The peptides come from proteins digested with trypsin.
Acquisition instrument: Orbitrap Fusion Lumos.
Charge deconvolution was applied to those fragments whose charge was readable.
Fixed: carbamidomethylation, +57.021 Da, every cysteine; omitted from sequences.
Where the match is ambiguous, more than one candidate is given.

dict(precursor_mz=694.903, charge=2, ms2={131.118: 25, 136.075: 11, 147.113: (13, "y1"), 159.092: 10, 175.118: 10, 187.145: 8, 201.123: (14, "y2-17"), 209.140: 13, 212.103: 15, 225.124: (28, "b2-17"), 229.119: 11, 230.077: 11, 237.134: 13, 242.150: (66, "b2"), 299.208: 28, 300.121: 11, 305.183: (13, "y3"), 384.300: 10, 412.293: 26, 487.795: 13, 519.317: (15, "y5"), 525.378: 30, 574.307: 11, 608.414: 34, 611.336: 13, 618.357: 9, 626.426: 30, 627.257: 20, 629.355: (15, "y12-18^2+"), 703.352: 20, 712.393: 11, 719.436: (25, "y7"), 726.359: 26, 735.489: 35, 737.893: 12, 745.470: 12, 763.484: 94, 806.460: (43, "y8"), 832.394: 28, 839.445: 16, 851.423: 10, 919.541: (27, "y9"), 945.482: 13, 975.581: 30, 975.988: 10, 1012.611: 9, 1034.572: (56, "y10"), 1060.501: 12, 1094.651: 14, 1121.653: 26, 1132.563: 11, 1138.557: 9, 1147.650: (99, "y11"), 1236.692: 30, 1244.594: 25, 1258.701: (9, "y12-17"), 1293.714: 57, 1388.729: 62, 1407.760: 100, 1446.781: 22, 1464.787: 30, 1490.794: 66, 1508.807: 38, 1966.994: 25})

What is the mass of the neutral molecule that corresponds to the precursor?
The neutral mass is 1387.791 Da, from (m/z − 1.00728) × 2.

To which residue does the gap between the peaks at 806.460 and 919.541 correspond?
Between the peaks lies a gap of 113.081, matching leucine or isoleucine (L/I), for which the residue mass is 113.084.

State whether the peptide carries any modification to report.
No, there is none to report.

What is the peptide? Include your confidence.
LQLDLSSITISAK (very high)